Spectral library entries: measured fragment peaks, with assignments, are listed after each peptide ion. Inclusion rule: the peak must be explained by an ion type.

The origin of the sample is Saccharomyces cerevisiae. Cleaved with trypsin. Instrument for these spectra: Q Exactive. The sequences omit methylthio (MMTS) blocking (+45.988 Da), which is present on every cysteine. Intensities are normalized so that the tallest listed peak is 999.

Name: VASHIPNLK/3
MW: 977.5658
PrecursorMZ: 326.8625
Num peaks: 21
70.066 318 imm(P)
72.081 999 imm(V)
74.060 68 y1^2+
84.081 357 imm(K-NH3)
86.097 632 imm(L/I)
110.071 175 imm(H)
129.102 299 y1-H2O
130.086 187 y1-NH3
143.117 93 a2
147.112 272 y1
260.196 61 y2
278.124 65 int(ASH-H2O)
296.135 164 int(ASH)
325.185 80 int(IPN)
338.181 41 int(SHI)
361.223 110 y6^2+
404.737 44 y7^2+
409.219 68 int(ASHI)
440.258 36 y8^2+
471.291 343 y4
584.375 96 y5
Certainty: high, 99%

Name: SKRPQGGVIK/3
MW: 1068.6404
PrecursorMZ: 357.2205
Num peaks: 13
84.045 123 imm(Q-NH3)
84.081 999 imm(K-NH3)
86.097 546 imm(L/I)
112.087 66 imm(R-NH3)
129.103 862 y1-H2O
130.087 379 y1-NH3
147.113 405 y1
405.732 75 b8^2+
427.764 70 y8^2+
491.813 32 y9^2+
711.391 52 b7
782.466 82 a8
810.467 101 b8
Certainty: high, 99%